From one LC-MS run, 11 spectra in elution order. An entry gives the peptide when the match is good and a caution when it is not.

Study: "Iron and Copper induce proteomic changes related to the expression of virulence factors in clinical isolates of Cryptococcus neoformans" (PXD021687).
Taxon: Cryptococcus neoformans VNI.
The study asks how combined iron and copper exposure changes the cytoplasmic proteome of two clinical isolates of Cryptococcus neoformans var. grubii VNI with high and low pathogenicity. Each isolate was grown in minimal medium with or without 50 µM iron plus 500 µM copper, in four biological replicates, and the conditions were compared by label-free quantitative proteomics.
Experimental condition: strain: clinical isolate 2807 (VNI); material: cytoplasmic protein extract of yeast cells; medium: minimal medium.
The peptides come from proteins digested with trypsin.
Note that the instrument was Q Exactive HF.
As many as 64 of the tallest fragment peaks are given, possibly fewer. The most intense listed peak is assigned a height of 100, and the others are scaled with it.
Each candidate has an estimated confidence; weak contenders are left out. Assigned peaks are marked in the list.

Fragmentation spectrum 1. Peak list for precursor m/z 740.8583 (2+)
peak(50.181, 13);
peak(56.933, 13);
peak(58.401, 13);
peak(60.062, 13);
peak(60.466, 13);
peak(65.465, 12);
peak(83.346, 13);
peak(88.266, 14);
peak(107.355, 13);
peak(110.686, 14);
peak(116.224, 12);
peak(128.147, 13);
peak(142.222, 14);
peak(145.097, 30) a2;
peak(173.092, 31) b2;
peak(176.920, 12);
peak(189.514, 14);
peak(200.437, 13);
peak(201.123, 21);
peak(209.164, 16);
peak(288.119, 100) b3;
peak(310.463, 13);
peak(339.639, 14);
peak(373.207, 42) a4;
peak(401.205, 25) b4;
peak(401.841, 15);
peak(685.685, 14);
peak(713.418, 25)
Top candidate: TADIGGNSTTTDVTK
Probability correct: 0.60

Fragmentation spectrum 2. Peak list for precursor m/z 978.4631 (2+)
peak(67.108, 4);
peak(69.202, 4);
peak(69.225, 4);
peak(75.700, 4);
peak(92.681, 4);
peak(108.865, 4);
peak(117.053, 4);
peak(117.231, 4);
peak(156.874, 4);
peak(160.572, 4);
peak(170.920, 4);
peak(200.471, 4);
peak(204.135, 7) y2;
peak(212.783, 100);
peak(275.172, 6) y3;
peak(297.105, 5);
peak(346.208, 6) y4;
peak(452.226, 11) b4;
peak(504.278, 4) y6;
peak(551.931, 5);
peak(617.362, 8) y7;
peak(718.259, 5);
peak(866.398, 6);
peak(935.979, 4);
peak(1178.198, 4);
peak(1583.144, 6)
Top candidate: TNVHHYDGSNVDLGTAAGK
Probability correct: 0.90
Bond coverage: 6 of 18

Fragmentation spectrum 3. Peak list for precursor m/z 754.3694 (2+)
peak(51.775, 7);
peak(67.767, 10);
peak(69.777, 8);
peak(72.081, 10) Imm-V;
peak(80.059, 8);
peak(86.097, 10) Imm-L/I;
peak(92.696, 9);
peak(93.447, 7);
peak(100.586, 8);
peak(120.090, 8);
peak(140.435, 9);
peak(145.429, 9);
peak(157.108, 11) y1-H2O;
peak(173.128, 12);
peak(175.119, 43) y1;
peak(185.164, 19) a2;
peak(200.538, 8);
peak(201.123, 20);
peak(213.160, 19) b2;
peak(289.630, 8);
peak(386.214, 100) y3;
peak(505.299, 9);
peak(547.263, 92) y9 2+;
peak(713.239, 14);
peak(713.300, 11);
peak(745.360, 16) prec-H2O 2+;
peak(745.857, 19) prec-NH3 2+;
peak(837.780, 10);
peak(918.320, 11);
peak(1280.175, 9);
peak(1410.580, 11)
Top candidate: LVSDMFSGREPNR
Probability correct: 0.90
Bond coverage: 4 of 12

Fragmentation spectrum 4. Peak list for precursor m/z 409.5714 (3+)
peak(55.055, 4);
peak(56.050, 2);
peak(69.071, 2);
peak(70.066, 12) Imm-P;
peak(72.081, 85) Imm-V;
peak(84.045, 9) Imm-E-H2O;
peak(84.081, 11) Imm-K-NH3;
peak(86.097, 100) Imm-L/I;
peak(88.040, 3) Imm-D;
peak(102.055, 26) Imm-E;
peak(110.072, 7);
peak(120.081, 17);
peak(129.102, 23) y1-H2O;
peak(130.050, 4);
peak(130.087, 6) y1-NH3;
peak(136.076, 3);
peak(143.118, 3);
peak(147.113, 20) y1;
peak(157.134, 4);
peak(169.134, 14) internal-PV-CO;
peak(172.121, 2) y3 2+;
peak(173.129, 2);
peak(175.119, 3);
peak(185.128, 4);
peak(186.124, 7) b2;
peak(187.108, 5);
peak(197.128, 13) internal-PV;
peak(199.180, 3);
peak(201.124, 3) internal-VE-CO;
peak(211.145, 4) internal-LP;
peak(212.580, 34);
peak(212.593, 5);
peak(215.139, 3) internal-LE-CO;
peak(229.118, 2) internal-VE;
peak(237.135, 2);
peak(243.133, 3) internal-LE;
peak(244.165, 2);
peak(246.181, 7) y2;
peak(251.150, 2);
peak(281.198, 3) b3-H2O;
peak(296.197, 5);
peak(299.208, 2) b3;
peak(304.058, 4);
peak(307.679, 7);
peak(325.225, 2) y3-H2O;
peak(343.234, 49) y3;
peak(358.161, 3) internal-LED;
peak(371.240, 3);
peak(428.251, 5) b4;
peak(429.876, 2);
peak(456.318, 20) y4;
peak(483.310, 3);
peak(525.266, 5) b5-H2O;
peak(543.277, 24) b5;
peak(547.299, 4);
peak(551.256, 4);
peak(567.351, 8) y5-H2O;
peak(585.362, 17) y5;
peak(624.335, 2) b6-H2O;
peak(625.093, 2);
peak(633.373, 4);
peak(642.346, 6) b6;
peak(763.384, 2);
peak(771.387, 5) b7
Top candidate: GKLEDVELPVK
Probability correct: 0.99
Bond coverage: 9 of 10

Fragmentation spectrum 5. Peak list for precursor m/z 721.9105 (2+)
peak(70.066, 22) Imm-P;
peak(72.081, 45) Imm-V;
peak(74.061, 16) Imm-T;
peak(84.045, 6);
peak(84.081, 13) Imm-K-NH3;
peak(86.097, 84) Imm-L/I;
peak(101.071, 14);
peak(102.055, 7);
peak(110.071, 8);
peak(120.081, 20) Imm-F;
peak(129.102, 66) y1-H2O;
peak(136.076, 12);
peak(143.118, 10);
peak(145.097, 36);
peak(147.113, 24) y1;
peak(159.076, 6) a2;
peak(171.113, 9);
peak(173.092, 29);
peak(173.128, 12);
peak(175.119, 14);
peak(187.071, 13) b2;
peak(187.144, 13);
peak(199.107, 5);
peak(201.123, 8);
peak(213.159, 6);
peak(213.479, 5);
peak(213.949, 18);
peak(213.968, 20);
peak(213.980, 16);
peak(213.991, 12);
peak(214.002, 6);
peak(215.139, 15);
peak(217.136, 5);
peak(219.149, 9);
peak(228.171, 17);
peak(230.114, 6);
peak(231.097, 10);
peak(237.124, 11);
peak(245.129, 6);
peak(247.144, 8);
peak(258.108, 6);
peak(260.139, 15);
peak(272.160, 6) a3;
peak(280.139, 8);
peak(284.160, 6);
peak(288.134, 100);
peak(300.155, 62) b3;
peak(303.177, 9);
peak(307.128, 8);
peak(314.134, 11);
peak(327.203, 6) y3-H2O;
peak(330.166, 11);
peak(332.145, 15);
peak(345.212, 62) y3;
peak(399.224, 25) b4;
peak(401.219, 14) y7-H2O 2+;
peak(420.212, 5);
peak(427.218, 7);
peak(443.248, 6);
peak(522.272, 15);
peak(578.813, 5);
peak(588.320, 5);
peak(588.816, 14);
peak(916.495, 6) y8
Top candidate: DAIVKPMPFVPTK
Probability correct: 0.99
Bond coverage: 6 of 12

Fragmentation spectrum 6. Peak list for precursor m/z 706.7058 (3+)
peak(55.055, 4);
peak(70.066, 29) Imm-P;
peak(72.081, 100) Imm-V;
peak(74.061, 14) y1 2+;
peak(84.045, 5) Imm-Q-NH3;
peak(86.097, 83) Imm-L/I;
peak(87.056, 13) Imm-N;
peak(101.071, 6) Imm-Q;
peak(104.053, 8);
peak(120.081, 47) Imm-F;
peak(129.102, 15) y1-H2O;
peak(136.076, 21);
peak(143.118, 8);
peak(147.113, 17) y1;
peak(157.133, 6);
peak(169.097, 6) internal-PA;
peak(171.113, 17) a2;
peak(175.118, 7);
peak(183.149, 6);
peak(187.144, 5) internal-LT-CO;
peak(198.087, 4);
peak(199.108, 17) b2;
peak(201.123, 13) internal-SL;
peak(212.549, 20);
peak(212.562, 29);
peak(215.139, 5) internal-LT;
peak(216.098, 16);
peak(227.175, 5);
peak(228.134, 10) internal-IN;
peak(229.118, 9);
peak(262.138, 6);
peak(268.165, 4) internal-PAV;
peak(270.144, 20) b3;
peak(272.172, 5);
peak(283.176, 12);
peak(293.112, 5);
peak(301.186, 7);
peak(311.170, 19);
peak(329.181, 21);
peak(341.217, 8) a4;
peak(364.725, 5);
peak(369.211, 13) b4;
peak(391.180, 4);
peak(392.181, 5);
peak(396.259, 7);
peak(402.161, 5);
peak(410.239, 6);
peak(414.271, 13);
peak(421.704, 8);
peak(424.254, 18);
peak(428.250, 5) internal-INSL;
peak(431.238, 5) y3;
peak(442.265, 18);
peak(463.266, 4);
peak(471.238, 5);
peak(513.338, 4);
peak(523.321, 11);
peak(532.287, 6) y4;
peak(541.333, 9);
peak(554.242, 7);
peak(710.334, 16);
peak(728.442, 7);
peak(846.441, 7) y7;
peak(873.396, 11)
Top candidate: TPAVSGSQNVFAINSLTFHK
Probability correct: 0.90
Bond coverage: 7 of 19
Probably co-isolated: GGTLLVYGVYEDK (2+, m/z 707.37): b3 216.098, y2 262.138, b4 329.181, y3 391.180, b5 442.265, b6 541.333, y4 554.242, y6 710.334, y7 873.396

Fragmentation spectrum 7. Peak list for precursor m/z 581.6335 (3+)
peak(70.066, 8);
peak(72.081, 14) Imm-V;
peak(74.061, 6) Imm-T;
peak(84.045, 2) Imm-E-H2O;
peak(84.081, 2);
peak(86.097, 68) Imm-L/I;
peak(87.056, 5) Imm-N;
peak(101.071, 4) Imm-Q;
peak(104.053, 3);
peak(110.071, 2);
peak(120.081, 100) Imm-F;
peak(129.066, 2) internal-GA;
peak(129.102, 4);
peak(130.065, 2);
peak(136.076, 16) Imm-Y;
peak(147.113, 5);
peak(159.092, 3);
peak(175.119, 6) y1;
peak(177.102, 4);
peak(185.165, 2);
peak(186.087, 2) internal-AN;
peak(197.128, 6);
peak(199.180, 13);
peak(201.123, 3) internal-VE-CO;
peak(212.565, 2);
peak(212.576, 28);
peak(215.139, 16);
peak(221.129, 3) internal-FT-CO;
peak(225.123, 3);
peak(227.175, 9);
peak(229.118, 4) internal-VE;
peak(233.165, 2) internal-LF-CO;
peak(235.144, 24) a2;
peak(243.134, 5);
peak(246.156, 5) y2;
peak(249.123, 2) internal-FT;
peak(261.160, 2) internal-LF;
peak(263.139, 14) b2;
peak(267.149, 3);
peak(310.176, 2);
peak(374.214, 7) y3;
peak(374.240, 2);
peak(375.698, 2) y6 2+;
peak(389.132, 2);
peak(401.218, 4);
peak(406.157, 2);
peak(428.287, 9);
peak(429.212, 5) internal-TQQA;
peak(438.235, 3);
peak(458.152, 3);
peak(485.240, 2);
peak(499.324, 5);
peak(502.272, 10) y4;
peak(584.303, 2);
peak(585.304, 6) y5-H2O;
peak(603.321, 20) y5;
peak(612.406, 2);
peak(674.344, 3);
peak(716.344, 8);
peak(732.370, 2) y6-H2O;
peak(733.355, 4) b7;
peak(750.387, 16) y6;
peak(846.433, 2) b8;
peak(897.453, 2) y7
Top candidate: YVVEGANLFFTQQAR
Probability correct: 0.99
Bond coverage: 9 of 14

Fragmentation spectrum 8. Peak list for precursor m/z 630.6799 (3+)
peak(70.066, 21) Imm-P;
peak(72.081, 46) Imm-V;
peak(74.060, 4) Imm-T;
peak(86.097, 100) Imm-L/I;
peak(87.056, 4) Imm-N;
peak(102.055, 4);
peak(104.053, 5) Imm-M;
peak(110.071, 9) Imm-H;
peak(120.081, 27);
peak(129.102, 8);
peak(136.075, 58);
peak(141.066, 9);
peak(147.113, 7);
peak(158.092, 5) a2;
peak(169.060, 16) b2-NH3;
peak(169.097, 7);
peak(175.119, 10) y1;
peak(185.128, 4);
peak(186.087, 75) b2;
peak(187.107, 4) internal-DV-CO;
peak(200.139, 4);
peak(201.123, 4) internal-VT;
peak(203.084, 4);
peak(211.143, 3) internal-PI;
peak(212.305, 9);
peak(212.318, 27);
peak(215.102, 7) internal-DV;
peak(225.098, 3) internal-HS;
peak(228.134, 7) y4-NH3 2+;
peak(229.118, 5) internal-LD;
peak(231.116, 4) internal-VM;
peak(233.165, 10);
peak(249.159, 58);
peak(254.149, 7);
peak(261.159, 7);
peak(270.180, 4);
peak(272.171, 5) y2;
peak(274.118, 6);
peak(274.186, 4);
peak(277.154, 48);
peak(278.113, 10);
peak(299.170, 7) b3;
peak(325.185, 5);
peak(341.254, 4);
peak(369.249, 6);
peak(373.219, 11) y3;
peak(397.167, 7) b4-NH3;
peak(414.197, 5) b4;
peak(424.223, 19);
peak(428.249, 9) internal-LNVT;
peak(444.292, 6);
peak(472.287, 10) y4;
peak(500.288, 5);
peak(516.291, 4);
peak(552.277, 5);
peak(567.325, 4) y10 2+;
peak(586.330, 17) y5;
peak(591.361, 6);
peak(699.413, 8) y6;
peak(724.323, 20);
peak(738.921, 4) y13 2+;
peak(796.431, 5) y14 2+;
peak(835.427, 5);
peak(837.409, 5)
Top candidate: ANLDVMLHSPILNVTPR
Probability correct: 0.99
Bond coverage: 10 of 16

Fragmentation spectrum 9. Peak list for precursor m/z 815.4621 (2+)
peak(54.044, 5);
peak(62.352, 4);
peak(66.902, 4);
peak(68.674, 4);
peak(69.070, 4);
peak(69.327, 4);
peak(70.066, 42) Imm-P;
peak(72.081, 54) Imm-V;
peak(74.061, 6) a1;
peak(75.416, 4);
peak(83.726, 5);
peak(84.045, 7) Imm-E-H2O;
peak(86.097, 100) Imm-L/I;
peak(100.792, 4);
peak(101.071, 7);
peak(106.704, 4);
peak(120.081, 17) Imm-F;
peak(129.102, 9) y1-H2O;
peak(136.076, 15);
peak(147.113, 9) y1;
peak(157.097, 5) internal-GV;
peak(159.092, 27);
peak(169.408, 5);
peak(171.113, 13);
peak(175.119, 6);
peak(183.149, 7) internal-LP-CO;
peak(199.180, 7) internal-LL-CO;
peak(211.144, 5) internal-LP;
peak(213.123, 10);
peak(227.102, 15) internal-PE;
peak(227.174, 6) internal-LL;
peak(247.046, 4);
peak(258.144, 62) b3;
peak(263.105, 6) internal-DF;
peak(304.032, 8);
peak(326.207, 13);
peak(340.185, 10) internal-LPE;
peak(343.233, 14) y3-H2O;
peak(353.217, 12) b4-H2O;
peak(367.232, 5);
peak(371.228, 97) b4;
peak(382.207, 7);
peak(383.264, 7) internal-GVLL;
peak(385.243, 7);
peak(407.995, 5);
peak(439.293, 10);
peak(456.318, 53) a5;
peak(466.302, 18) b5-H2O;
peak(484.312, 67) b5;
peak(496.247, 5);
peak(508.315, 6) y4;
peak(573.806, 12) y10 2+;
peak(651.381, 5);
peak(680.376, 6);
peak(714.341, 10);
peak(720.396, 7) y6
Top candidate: TGVLLPESLPDFLTK
Probability correct: 0.90
Bond coverage: 6 of 14

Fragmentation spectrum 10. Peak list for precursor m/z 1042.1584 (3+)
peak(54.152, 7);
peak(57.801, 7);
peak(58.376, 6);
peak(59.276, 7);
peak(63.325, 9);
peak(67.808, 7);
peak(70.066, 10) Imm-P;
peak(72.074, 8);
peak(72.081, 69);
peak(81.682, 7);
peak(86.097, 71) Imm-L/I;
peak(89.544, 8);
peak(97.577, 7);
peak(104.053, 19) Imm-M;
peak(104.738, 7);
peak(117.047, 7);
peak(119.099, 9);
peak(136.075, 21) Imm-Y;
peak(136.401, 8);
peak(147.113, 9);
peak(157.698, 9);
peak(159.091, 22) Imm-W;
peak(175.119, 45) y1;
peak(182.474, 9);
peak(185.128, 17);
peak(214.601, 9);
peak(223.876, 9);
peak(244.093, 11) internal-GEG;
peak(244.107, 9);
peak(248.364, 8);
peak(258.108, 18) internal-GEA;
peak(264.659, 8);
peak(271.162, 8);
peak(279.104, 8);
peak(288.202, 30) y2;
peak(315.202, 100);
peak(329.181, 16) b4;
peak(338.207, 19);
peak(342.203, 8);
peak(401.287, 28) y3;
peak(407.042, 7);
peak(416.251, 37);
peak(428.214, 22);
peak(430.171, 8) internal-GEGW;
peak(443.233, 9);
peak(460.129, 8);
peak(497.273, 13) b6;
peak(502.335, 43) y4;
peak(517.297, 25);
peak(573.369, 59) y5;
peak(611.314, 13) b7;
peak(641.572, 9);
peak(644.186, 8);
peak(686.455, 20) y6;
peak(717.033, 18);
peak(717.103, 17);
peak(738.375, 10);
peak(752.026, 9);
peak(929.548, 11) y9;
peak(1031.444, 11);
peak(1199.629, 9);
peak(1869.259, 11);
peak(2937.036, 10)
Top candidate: LTGGPANSGC(+57.02)LGYGEAGGM(+15.99)GEGWGDAIATLIR
Probability correct: 0.90
Bond coverage: 10 of 31

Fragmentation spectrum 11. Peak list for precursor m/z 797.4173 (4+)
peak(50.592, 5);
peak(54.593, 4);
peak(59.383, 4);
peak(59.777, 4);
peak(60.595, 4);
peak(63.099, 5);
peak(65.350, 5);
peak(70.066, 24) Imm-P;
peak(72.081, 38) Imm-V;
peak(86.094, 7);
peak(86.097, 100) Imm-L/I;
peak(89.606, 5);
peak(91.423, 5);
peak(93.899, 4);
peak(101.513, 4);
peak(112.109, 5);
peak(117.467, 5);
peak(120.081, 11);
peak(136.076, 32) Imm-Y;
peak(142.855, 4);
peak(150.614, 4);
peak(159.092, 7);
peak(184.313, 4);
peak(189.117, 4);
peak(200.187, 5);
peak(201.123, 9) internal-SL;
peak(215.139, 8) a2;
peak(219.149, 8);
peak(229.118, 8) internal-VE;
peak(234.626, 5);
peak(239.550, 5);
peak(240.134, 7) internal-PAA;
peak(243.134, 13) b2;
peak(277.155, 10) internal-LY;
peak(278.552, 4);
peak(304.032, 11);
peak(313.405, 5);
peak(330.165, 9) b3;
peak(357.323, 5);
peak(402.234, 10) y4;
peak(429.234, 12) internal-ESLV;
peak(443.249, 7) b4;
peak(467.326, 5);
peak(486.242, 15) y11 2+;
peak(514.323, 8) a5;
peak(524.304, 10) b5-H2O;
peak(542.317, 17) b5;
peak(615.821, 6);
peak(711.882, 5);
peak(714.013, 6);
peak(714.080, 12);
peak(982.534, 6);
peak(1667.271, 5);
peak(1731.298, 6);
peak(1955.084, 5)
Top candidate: IESLVPGSLLYVEANIDTITSPAAADGSPGTK
Probability correct: 0.60